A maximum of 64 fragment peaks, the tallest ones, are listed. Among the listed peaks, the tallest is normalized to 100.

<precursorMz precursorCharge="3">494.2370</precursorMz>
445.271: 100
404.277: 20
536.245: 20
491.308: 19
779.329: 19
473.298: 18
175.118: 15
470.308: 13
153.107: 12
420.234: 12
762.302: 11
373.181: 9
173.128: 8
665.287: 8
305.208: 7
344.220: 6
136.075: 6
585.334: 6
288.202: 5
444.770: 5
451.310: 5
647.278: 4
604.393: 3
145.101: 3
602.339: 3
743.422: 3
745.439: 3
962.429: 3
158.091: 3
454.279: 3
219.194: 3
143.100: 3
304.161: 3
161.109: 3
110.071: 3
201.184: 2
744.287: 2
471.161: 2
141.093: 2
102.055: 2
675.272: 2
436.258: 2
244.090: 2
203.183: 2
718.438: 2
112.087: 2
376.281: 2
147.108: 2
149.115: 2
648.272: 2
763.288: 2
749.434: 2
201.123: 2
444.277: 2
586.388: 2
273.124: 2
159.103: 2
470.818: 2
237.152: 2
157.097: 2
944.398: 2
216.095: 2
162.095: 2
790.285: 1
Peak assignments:
175.118: y1 +R
304.161: y2 +E
471.161: y3 +S[Phospho]
404.277: b1 +[iTRAQ8plex]-V
491.308: b2 +S
604.393: b3 +L
718.438: b4 +N
158.091: y1-NH3
373.181: y3-H3PO4
536.245: y4-H3PO4
665.287: y5-H3PO4
779.329: y6-H3PO4
473.298: b2-H2O
586.388: b3-H2O
376.281: a1
102.055: immonium E
112.087: immonium R-NH3
136.075: immonium Y
305.208: cleaved tag
Leading candidate: [iTRAQ8plex]-VSLNEYS[Phospho]ER, confident
Theoretical neutral mass: 1479.6913 Da
Mass error: -1.5 ppm
Precursor neutral mass: 1479.689 Da
Order not shown by the fragments: E5-Y6

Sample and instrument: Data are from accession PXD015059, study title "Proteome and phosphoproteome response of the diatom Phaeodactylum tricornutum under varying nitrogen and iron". Biological source: Phaeodactylum tricornutum. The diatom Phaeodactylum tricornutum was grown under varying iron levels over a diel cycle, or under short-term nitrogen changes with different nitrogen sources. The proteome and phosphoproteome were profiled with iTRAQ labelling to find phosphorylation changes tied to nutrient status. Sample conditions: material: cells; fraction: fraction 2. Data were collected on LTQ Orbitrap Velos.